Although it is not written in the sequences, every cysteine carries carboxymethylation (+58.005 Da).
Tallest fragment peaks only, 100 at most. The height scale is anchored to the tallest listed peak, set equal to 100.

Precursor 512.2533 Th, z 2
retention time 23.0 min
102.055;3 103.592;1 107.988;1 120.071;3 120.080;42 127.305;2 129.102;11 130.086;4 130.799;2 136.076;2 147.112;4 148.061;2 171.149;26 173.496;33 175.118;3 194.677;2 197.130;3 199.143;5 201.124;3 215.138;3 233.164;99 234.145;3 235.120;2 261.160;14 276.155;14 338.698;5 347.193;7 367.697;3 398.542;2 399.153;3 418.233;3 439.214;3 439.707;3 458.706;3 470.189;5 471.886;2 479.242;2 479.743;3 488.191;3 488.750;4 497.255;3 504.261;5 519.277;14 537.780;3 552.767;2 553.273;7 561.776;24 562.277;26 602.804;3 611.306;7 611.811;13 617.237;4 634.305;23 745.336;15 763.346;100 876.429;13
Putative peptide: FIEDTAAEK
Estimated probability: 99%
Alternatives: none
Precursor mass error: +0.0 ppm; Share of listed intensity explained: 61%; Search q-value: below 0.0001; Precursor neutral mass: 1022.492 Da; Residues whose order the peaks leave open: none
Peak labels:
| m/z | ion |
|---|---|
| 102.06 | imm(E) |
| 120.08 | imm(F) |
| 129.10 | y1-H2O |
| 130.09 | y1-NH3 |
| 147.11 | y1 |
| 233.16 | a2 |
| 261.16 | b2 |
| 276.16 | y2 |
| 347.19 | y3 |
| 418.23 | y4 |
| 519.28 | y5 |
| 634.31 | y6 |
| 745.34 | y7-H2O |
| 763.35 | y7 |
| 876.43 | y8 |

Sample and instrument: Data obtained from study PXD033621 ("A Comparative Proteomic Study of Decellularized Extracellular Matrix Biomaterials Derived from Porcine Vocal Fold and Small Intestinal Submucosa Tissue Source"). Sampled organism(s): Sus scrofa. The sample: material: vocal fold; treatment: native (not decellularized). The digestion used trypsin. Source instrument: Orbitrap Fusion.